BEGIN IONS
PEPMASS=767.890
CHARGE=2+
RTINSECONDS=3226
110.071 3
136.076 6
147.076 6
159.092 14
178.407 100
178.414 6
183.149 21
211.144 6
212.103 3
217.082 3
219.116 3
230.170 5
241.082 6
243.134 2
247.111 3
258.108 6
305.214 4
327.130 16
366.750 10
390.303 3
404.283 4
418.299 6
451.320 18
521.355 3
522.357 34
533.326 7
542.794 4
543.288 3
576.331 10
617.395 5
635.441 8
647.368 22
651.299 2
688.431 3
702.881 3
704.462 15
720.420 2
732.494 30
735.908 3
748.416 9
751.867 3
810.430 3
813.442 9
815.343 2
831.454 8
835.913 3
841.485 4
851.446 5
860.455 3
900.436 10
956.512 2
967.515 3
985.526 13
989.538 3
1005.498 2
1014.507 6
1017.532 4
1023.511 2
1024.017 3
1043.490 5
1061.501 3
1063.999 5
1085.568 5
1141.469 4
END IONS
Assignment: [TMTpro]-GVDAPSWLEEQ (0.98)
Chemical formula: C62[13C]7H104N14[15N]2O23
Theoretical neutral mass: 1533.7636 Da
Backbone bonds with an ion: 5 of 10
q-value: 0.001
Protein match: Arfaptin-1 (ARFIP1, P53367)
Residues: 363-373
Taxon: Homo sapiens
Neutral mass: 1533.765 Da
Stretches of unproven order: G1-D3, P5-S6, L8-E10
Ions assigned: [(147.076, "y1"), (159.092, "immonium W"), (258.108, "y2-H2O"), (305.214, "cleaved tag"), (576.331, "b3"), (647.368, "b4"), (813.442, "b6-H2O"), (831.454, "b6"), (989.538, "a7"), (1017.532, "b7")]

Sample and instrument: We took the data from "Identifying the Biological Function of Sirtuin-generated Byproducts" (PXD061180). Taxonomy: Homo sapiens. The digest was prepared with trypsin. Fragmentation was carried out by HCD, with Orbitrap Fusion Lumos as the instrument.